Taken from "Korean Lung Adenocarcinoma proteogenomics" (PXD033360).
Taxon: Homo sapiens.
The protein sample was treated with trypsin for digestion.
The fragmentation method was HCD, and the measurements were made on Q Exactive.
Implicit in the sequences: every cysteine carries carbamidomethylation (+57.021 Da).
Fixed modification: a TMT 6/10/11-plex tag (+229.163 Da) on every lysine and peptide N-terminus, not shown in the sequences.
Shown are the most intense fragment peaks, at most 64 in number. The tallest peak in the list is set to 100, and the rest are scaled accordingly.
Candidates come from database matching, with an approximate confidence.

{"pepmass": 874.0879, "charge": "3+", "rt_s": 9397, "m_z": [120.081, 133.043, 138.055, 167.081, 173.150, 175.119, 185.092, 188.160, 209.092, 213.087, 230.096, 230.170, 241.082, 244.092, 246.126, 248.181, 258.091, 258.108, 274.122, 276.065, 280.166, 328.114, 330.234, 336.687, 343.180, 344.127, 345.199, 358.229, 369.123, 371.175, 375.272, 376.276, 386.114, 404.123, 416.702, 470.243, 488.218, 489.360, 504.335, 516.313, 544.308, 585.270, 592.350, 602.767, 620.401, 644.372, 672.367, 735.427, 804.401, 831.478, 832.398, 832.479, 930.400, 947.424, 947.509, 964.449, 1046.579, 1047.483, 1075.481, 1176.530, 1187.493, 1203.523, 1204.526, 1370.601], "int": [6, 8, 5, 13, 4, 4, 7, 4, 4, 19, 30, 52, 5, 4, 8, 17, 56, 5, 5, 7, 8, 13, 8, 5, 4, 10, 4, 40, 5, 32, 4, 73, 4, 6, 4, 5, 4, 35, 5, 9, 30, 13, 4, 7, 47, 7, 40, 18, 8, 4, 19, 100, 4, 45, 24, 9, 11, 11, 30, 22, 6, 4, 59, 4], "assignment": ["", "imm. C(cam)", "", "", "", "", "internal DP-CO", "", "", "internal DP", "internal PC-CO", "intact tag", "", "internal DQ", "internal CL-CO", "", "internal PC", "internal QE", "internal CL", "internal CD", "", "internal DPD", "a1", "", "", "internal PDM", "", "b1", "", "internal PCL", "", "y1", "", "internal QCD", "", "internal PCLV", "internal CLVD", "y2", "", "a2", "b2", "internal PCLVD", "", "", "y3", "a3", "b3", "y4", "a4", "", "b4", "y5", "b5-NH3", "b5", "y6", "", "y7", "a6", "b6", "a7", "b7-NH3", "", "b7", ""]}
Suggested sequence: QWQCDQEPCLVDPDMIK
Probability: 0.99
Modifications: only the fixed ones | Formula: C107[13C]8H180N26[15N]2O35S3 | Share of listed intensity explained: 87% | Bonds covered: 14 of 16 | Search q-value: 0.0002 | Protein match: Tubulointerstitial nephritis antigen-like (TINAGL1, Q9GZM7) | Residues: 132-148 | Residues whose order the peaks leave open: P8-L10